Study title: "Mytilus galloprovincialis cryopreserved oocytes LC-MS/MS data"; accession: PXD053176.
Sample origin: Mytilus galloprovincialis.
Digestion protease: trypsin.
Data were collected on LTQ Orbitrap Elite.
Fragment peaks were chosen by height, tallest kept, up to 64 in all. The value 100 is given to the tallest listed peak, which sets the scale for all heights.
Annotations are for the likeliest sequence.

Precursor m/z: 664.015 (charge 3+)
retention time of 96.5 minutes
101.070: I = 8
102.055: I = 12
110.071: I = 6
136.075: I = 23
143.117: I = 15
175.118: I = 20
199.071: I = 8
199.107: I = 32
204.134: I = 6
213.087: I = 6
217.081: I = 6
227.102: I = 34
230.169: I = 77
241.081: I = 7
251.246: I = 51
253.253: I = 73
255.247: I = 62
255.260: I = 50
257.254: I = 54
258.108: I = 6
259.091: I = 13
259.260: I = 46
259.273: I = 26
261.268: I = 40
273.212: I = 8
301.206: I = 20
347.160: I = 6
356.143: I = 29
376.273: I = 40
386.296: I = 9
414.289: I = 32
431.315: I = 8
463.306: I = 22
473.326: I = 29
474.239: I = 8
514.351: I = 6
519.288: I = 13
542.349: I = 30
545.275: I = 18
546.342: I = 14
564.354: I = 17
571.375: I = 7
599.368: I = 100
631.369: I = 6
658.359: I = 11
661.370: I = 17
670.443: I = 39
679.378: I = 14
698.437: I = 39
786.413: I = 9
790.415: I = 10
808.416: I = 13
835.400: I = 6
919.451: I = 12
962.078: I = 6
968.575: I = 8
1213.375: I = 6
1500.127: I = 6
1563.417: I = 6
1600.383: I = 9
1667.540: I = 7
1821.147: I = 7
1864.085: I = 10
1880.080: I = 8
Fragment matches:
y1 +K(tmt) 376.27
y2 +S 463.31
y3 +T 564.35
y4 +D 679.38
y5 +E 808.42
b1 +(tmt)-A 301.21
b2 +L 414.29
b3 +Q 542.35
b4 +G 599.37
b5 +V 698.44
y3-H2O 546.34
y4-H2O 661.37
y5-H2O 790.42
y6-H2O 919.45
a1 273.21
a2 386.30
a3 514.35
a4 571.38
a5 670.44
internal PEE 356.14
imm Q 101.07
imm E 102.06
intact tag 230.17
Leading candidate: (tmt)-ALQGVPEEEEDTSK(tmt)
Confidence: almost certain
Other candidates: -
Modified residues: a TMT 6/10/11-plex tag on the N-terminus and a TMT 6/10/11-plex tag on K14 | Formula: C79[13C]8H142N18[15N]2O32 | Monoisotopic mass: 1989.0308 Da | Intensity explained: 43% | Bond coverage: 10 of 13 | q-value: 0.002 | From protein: Nuclear autoantigenic sperm protein (MGAL_10B030065, A0A8B6DZP8) | Residues: 90-103 | Precursor neutral mass: 1989.023 Da